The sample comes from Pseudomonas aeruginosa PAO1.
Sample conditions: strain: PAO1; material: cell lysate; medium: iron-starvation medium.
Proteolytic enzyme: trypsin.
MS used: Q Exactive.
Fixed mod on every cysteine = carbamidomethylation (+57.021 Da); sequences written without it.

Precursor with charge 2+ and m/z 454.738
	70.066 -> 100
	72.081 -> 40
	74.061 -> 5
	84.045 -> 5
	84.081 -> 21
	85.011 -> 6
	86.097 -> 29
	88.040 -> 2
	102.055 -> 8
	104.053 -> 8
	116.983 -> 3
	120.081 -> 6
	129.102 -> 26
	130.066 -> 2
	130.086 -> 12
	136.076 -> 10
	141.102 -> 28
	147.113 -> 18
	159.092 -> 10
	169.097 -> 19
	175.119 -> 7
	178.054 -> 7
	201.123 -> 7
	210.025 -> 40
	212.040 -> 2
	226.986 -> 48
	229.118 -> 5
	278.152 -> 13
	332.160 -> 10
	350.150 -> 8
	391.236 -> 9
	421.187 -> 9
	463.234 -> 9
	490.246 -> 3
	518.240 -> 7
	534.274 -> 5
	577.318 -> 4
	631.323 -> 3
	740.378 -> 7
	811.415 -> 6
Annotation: immonium P = 70.07, immonium L/I = 86.10, a2 = 141.10, y1-H2O = 129.10, immonium K-NH3 = 84.08, b2 = 169.10, y1 = 147.11, y2 = 278.15, y1-NH3 = 130.09, b3 = 332.16, immonium Y = 136.08, immonium W = 159.09, internal-YWL = 463.23, internal-AYW = 421.19, y3 = 391.24, immonium M = 104.05, internal-YW = 350.15, y5 = 740.38, b4 = 518.24, y6 = 811.42, internal-AYWL = 534.27, y4 = 577.32, b5 = 631.32, a4 = 490.25
Suggested sequence: PAYWLMK
Confidence: 99%
Close rivals: n/a
Modifications: none; Chemical formula: C45H65N9O9S; Theoretical neutral mass: 907.4626 Da; Protein: EVE domain-containing protein (PA5229, Q9HTW1); Residues: 2-8